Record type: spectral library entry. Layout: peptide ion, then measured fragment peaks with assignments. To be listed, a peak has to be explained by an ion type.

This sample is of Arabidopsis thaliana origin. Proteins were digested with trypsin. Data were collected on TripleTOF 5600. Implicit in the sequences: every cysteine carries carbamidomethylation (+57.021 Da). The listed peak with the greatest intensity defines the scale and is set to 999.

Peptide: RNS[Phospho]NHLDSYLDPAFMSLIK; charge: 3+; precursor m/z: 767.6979
260.1942 118 y2
340.1718 118 b3-98
410.2031 118 b7-98(2+)
453.7088 235 b8-98(2+)
453.7652 222 y8(2+)
459.1851 176 b7(2+)
479.2374 118 internal FMSL
493.6759 118 b8-18(2+)
640.7832 176 b10(2+)
649.2928 297 b11-98(2+)
689.2765 235 b5
698.2860 474 b11(2+)
735.0482 176 prec-98(3+)
738.4189 249 y6
809.4706 353 y7
819.3946 176 b7-98
906.5132 999 y8
917.3594 118 b7
1021.5313 771 y9
1134.6279 353 y10
1384.7174 176 y12
1395.5266 118 b11
1499.7758 118 y13
Confidence: 99%

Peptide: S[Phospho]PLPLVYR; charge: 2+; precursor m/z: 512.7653
136.0768 26 immonium Y
175.1178 47 y1
183.1486 59 internal PL-28
211.1450 76 internal PL
280.1653 546 b3-98
321.1539 50 y2-17
324.1954 55 y5(2+)
338.1838 38 y2
378.1438 76 b3
420.2303 19 y3-17
437.2551 52 y3
463.7738 121 prec-98(2+)
550.3333 62 y4
630.3578 40 y5-17
647.3892 999 y5
760.4736 43 y6
Confidence: 99%

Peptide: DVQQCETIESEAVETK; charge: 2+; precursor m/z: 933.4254
248.1630 200 y2
257.1234 200 internal QQ
343.1586 300 b3
377.2042 300 y3
471.2248 200 b4
476.2743 200 y4
547.3132 200 y5
631.2339 400 b5
676.3359 200 y6
762.3365 300 y13(2+)
763.3982 112 y7
817.3929 400 y14-18(2+)
826.3704 300 y14(2+)
892.4524 599 y8
957.4335 200 b8-17
974.4250 599 b8
1005.5208 200 y9
1103.4750 400 b9
1106.5693 999 y10
1235.6077 600 y11
1395.6713 605 y12
1489.6738 200 b13
1523.7085 400 y13
1634.7454 200 y14-17
1719.7533 200 b15
Confidence: 99%